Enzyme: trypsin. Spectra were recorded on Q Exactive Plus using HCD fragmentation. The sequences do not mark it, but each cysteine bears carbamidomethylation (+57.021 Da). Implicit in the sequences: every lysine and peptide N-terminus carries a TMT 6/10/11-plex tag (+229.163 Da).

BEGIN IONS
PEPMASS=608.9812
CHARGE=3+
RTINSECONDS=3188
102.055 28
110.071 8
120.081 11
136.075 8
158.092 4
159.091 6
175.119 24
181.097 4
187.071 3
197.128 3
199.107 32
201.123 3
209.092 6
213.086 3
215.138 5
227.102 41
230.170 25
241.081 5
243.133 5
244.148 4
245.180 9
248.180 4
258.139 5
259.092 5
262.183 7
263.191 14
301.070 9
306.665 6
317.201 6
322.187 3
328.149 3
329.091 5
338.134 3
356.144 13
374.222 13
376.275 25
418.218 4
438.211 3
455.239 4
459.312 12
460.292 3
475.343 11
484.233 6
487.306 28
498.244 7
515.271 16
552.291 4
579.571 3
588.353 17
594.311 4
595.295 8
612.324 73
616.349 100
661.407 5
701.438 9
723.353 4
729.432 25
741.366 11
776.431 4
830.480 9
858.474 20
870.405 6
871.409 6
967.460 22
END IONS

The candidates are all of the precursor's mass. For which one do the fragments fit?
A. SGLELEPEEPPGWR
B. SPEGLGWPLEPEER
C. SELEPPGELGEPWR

Chosen: A (SGLELEPEEPPGWR). The counts of b and y ions that match are 16 for A, 2 for B and 2 for C.

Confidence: confident
Fragment assignments:
102.06 imm(E)
158.09 y1-17
159.09 imm(W)
175.12 y1
199.11 internal EP-28
209.09 internal EP-18
215.14 internal LE-28
227.10 internal EP
230.17 intact tag
241.08 internal EE-18
243.13 internal LE
258.14 y4^2
259.09 internal EE
306.67 y5^2
317.20 b1
338.13 internal EPE-18
356.14 internal EPE
374.22 b2
418.22 y3
438.21 internal PPGW
459.31 a3
484.23 y8^2
487.31 b3
498.24 y4-17
515.27 y4
588.35 a4
595.30 y5-17
612.32 y5
616.35 b4
701.44 a5
723.35 y6-18
729.43 b5
741.37 y6
830.48 a6
858.47 b6
870.41 y7
871.41 y7 M+1
967.46 y8